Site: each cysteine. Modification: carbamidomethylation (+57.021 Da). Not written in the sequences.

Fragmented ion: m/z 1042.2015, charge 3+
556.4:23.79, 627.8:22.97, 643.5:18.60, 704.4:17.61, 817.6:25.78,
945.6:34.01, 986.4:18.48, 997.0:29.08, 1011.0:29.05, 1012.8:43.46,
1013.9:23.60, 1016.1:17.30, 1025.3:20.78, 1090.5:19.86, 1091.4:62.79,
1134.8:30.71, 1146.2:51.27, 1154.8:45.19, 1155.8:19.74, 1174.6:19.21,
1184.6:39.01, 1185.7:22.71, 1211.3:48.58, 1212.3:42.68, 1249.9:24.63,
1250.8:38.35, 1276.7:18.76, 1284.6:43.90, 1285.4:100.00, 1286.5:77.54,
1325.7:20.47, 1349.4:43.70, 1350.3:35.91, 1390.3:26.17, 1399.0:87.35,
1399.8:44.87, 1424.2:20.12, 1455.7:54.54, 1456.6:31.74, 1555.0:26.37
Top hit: SKIVEFLQSFDEITAMTGDGVNDAPALKK (confidence 90%)
Mods: none
Elemental formula: C138H222N34O46S
Monoisotopic mass: 3123.5798 Da
Precursor mass error: +0.9 ppm
Backbone bonds with an ion: 11 of 28
Order taken from the database: S1-K2, S9-T17, G18-D19, G20-D23, P25-K29
Assignments:
  556.4 y5
  643.5 y13^2 or y19-H2O^3
  704.4 b6
  817.6 b7
  945.6 b8
  1012.8 y10
  1013.9 y10 M+1
  1090.5 y21^2
  1154.8 y22^2
  1184.6 y12
  1185.7 y12 M+1
  1211.3 y23^2
  1249.9 b23^2
  1284.6 y24^2
  1285.4 b24^2
  1349.4 y25^2
  1399.0 y26^2
  1455.7 y27^2

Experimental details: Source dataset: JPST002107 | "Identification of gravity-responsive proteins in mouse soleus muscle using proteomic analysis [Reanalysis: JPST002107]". The sample originates from Mus musculus. The sample: strain: C57BL/6J; material: soleus muscle; treatment: hindlimb unloading. The proteins were cleaved with trypsin. Instrument | LTQ Orbitrap Elite. Fragment tolerance: 0.5 m/z.